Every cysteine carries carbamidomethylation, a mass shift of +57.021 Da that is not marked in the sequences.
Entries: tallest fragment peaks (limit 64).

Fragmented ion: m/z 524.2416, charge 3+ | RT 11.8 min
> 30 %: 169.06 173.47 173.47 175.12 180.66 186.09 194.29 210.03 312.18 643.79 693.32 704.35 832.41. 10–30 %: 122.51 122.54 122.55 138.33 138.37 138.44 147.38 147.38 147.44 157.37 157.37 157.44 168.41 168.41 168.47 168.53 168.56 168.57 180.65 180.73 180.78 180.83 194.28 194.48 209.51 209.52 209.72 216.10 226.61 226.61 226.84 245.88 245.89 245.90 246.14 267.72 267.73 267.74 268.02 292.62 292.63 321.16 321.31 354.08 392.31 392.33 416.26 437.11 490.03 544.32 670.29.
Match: GQVTEEEKENDHR
P(correct): 90%
Not ruled out: none
Modifications: none | Molecular formula: C62H99N21O27 | Theoretical neutral mass: 1569.7019 Da | Error: +0.7 ppm | Bond coverage: 5 of 12 | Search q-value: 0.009 | Protein: Putative (Diheme) protein (KsCSTR_35950, Q1Q6M1)
Identified fragments: 312.18 y2, 186.09 b2, 693.32 y11++, 175.12 y1, 643.79 y10++, 169.06 b2-NH3, 670.29 y5

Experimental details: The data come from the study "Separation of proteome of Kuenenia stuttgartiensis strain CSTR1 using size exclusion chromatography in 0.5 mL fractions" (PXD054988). Sample organism: Candidatus Kuenenia stuttgartensis. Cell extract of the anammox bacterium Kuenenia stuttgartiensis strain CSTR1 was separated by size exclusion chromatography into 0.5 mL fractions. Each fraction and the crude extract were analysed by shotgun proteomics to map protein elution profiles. Enzyme: trypsin. For these measurements the instrument was Orbitrap Fusion and fragmentation was done by HCD.